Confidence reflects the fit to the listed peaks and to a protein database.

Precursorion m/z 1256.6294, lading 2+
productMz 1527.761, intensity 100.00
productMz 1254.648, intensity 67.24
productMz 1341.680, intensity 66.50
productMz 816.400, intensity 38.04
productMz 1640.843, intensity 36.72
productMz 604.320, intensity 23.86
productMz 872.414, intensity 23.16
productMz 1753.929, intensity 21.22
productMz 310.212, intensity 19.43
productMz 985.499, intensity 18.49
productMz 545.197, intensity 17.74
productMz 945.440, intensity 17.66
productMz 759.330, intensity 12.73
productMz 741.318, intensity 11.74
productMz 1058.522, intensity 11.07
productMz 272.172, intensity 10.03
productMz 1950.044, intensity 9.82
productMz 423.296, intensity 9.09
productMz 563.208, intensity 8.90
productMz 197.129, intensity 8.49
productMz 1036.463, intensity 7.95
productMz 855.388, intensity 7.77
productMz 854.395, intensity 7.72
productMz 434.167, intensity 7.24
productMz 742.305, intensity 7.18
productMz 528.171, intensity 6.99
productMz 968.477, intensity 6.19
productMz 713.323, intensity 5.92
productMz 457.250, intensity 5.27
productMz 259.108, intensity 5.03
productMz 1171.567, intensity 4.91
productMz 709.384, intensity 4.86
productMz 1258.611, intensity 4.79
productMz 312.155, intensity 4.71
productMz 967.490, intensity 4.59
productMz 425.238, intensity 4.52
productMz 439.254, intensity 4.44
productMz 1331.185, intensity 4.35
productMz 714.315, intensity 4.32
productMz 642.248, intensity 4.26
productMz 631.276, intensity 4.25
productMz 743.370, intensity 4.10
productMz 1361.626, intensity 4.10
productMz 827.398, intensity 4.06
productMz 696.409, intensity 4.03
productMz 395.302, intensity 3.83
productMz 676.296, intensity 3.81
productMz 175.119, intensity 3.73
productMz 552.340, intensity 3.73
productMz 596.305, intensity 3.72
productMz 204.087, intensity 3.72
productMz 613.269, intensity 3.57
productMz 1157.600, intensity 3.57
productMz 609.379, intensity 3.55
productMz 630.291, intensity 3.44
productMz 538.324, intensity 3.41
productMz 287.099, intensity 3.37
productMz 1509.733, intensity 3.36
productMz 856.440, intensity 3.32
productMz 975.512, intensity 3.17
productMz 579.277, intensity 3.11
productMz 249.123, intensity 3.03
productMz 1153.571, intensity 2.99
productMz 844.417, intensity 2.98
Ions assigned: 175.119 y1 +R, 272.172 y2 +P, 457.250 y4 +GQ, 604.320 y5 +F, 816.400 y7 +PD, 945.440 y8 +E, 1058.522 y9 +I, 1157.600 y10 +V, 1254.648 y11 +P, 1341.680 y12 +S, 1527.761 y13 +W, 1640.843 y14 +I, 1753.929 y15 +L, 1950.044 y17 +PV, 563.208 b5, 759.330 b7 +PV, 872.414 b8 +L, 985.499 b9 +I, 1258.611 b11 +WS, 259.108 b2-H2O, 545.197 b5-H2O, 642.248 b6-H2O, 741.318 b7-H2O, 742.305 b7-NH3, 855.388 b8-NH3, 967.490 b9-H2O, 968.477 b9-NH3, 1153.571 b10-H2O, 249.123 a2, 844.417 a8, 197.129 internal PV, 287.099 internal GND, 310.212 internal PVL, 312.155 internal DPV, 423.296 internal PVLI, 425.238 internal DPVL, 434.167 internal FGND, 439.254 internal PVIE, 609.379 internal PVLIW, 696.409 internal PVLIWS
Putative peptide: EFGNDPVLIWSPVIEPDFGQPR (0.99)
Mods: none
Molecular formula: C117H170N28O34
Monoisotopic mass: 2511.2434 Da
Precursor error: +0.3 ppm
Share of listed intensity explained: 86%
Backbone bonds with an ion: 14 of 21
Protein match: Carboxylic ester hydrolase (PSYICH_LOCUS3171, A0A9P0CPX3)
Location: 290-311
Taxon: Psylliodes chrysocephalus
Precursor neutral mass: 2511.244 Da

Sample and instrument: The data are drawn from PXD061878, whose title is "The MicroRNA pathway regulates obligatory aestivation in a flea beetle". Sample organism: Psylliodes chrysocephalus. Conditions of this sample: material: whole body, adult females (pool of 4). The protease used was trypsin. Mass spectrometer: Q Exactive. Fragmentation method: HCD.